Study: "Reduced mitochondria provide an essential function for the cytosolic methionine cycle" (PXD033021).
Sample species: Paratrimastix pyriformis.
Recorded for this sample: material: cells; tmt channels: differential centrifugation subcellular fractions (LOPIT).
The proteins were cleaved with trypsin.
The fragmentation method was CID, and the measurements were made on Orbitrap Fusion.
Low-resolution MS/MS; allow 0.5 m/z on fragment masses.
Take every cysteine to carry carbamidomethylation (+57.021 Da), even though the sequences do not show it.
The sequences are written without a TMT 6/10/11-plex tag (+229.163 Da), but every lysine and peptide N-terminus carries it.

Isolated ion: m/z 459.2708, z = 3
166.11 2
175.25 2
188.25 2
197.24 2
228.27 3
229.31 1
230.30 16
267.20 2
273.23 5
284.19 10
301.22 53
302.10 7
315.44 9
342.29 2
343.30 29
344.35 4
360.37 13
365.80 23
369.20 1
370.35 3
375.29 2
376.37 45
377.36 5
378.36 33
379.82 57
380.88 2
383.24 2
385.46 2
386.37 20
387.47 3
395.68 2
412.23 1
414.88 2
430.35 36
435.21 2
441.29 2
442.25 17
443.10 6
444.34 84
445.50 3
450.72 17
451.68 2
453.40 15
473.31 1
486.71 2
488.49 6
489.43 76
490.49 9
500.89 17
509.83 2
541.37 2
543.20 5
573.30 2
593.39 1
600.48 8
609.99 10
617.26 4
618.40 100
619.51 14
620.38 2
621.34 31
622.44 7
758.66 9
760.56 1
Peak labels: y1 = 376.37, y2 = 489.43, y3 = 618.40, y4²⁺ = 378.36, b1 = 343.30, b3 = 621.34, b4²⁺ = 379.82, b5²⁺ = 444.34, b6²⁺ = 500.89, y3-H2O = 600.48, a2 = 430.35, p-H2O³⁺ = 453.40, y1+i = 377.36, y2+i = 490.49, y3+i = 619.51, b3+i = 622.44
Peptide call: LDYHELK
Confidence in the match: strong, 95%
Also possible: none
Elemental formula: C58[13C]8H104N12[15N]2O17 | Theoretical neutral mass: 1374.7913 Da | Explained intensity: 66% | Bond coverage: 5 of 6 | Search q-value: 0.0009 | Source protein: Cell division control protein 31 (PAPYR_12409, A0ABQ8U476) | Location: 60-66 | Taxon: Paratrimastix pyriformis | Neutral mass: 1374.791 Da | Residues the ladder does not order: D2-Y3